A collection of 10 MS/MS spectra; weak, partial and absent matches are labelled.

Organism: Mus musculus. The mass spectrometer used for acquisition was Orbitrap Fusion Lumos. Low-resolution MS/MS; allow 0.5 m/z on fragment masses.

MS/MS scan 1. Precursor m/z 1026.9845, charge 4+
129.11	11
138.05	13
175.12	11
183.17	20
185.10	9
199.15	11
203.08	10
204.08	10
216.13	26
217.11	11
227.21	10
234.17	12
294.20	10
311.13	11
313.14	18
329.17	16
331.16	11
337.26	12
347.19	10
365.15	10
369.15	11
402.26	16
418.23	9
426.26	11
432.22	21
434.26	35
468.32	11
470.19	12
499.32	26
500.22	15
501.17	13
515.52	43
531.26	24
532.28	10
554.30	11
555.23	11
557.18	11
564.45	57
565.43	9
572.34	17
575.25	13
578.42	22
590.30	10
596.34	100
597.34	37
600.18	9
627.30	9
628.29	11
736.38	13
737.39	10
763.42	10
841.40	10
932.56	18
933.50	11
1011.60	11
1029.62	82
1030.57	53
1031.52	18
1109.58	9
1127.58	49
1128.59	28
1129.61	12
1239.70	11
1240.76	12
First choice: unassigned

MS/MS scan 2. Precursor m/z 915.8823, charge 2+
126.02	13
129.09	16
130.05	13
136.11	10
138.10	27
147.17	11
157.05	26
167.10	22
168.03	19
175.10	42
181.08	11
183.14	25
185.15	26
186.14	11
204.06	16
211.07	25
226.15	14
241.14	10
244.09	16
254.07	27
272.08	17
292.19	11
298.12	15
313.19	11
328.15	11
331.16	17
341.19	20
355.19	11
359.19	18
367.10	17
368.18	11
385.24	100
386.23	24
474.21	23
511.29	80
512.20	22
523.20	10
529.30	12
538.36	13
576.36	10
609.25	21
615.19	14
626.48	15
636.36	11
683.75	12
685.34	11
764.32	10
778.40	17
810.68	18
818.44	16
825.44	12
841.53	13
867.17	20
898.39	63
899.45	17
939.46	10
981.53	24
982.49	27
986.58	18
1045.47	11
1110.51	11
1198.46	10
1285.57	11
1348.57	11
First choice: LPSSSSEM[Oxidation]GSQDGS[Phospho]PLR (98%)
Assignments: 157.05 is y1-H2O | 175.10 is y1 | 183.14 is a2 | 211.07 is b2 | 298.12 is b3 | 367.10 is b4-H2O | 385.24 is y3 or b4 | 511.29 is y5-H3PO4 | 512.20 is y5-H3PO4 isotope | 523.20 is y10-H3PO4 2+ | 609.25 is y5 | 867.17 is precursor-H3PO4 2+ | 898.39 is y9-H3PO4 | 899.45 is y9-H3PO4 isotope | 939.46 is y8 | 1045.47 is y10-H3PO4 | 1348.57 is y13-H3PO4 or b14-H3PO4

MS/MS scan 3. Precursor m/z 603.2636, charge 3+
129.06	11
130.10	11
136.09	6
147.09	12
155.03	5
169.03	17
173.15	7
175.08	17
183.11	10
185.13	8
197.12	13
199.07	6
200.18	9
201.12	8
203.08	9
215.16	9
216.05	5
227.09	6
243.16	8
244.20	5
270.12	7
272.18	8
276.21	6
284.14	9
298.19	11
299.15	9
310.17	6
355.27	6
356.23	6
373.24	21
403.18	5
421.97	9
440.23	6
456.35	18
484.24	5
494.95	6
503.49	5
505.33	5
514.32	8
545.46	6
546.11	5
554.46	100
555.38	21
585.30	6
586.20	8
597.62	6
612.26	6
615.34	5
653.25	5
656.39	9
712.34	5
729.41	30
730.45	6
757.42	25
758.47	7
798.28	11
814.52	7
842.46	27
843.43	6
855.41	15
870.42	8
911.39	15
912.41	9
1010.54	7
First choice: not identified

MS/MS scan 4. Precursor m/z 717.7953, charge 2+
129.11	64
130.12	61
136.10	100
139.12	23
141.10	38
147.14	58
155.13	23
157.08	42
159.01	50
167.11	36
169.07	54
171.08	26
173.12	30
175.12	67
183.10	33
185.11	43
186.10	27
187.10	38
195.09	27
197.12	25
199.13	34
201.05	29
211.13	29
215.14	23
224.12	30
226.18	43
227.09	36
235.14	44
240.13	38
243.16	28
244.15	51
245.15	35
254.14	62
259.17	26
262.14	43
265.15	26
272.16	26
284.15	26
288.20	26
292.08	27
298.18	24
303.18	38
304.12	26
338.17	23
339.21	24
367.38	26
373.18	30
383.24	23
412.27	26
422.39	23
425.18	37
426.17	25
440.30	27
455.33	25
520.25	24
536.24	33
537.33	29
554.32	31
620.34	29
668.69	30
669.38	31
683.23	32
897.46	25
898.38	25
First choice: SPS[Phospho]WTIEEYDK (60%) / S[Phospho]PSWTIEEYDK (35%) / SPSWT[Phospho]IEEYDK (5%)
Assignments (top candidate): 129.11 is y1-H2O | 136.10 is immonium Y | 147.14 is y1 | 157.08 is a2 | 159.01 is immonium W | 167.11 is b2-H2O | 185.11 is b2 | 254.14 is b3-H3PO4 | 262.14 is y2 | 425.18 is y3 | 440.30 is b4-H3PO4 or y7-H2O 2+ | 520.25 is b4-H2O | 554.32 is y4 | 668.69 is precursor-H3PO4 2+ | 683.23 is y5 | 897.46 is y7

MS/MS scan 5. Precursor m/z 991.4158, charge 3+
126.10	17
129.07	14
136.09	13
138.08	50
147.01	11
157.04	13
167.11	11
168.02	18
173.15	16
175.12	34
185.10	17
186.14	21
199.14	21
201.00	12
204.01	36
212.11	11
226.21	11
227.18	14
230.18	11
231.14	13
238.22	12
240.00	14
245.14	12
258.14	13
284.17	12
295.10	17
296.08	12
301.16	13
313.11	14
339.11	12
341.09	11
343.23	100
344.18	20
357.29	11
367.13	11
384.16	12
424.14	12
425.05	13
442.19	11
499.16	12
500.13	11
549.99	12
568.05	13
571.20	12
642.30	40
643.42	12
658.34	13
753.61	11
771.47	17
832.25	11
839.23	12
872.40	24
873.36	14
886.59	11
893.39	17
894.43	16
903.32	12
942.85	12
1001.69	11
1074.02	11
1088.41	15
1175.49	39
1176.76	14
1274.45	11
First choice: no confident match

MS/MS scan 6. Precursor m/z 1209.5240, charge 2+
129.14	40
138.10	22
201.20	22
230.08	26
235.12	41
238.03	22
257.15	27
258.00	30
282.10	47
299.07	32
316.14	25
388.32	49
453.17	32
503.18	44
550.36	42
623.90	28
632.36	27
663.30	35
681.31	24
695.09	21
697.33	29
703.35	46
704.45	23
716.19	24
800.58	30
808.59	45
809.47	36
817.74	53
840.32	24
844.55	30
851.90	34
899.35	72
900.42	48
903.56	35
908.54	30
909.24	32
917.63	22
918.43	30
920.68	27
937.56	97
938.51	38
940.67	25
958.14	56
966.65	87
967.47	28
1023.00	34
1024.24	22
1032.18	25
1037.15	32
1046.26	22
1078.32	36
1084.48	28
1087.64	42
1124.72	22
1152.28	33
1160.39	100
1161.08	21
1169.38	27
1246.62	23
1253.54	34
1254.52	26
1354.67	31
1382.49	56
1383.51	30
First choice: not identified

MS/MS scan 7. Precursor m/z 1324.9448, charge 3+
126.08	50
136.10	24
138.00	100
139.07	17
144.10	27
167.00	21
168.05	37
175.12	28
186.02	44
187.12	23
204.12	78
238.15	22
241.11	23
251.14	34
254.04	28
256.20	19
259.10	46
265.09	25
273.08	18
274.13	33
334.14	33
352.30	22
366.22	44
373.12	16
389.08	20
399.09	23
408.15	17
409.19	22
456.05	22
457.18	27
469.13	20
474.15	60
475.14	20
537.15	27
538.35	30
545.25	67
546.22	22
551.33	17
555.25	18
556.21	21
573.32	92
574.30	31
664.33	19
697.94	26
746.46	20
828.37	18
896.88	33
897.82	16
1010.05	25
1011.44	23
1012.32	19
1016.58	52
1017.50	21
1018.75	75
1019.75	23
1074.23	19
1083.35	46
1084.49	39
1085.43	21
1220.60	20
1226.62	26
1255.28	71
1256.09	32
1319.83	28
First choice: unknown

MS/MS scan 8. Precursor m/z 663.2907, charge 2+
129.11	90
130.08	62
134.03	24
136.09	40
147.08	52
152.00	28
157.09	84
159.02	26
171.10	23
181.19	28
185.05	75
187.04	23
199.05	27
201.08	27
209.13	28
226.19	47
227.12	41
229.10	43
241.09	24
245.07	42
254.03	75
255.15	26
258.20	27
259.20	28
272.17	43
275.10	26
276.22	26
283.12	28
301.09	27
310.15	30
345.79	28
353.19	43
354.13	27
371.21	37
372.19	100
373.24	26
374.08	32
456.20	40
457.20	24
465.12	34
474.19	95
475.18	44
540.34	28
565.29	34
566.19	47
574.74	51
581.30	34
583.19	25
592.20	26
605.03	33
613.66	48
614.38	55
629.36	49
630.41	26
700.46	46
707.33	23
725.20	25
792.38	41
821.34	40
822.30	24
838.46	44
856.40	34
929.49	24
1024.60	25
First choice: unidentified

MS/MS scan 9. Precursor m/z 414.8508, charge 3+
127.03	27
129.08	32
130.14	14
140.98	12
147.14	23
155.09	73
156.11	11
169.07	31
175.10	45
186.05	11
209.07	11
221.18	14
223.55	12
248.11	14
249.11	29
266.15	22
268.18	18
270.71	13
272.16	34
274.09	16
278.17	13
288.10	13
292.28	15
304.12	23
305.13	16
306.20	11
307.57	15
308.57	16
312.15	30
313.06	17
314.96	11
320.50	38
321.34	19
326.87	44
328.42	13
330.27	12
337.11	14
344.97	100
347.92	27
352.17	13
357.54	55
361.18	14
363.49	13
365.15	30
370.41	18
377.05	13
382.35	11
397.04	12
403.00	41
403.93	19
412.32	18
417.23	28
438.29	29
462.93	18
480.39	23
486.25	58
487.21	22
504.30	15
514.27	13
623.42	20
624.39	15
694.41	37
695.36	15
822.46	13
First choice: GQHQAHS[Phospho]LER (99%)
Assignments: 169.07 is b2-NH3 | 175.10 is y1 | 186.05 is b2 | 304.12 is y2 | 312.15 is y5-H3PO4 2+ | 330.27 is b6 2+ | 361.18 is y5 2+ | 365.15 is b7-H3PO4 2+ | 382.35 is precursor-H3PO4 3+ | 417.23 is y3 | 480.39 is y8-H3PO4 2+

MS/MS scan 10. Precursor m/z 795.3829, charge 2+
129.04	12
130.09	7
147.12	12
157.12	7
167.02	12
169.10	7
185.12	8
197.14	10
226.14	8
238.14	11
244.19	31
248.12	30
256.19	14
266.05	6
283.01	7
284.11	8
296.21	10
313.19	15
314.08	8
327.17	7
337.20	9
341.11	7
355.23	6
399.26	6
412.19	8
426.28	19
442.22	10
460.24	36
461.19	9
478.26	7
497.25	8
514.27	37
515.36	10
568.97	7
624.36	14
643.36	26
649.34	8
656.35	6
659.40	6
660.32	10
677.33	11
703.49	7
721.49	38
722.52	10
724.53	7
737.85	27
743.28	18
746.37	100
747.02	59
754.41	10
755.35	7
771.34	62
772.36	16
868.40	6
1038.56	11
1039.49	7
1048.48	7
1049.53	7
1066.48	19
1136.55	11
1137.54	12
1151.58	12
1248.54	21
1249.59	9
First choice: RLEDEQPPTLS[Phospho]PK (98%)
Assignments: 129.04 is a1 or y1-H2O | 147.12 is y1 | 226.14 is y2-H2O | 244.19 is y2 | 313.19 is y3-H3PO4 | 399.26 is b3 | 426.28 is y4-H3PO4 | 497.25 is b4-NH3 | 514.27 is b4 | 515.36 is b4 isotope | 624.36 is y6-H3PO4 | 643.36 is b5 | 721.49 is y7-H3PO4 | 722.52 is y7-H3PO4 isotope | 746.37 is precursor-H3PO4 2+ | 754.41 is b6-NH3 | 771.34 is b6 | 772.36 is b6 isotope | 868.40 is b7 | 1038.56 is a9 | 1048.48 is b9-H2O | 1049.53 is b9-NH3 | 1066.48 is b9 | 1151.58 is a10 | 1248.54 is b11-H3PO4 | 1249.59 is b11-H3PO4 isotope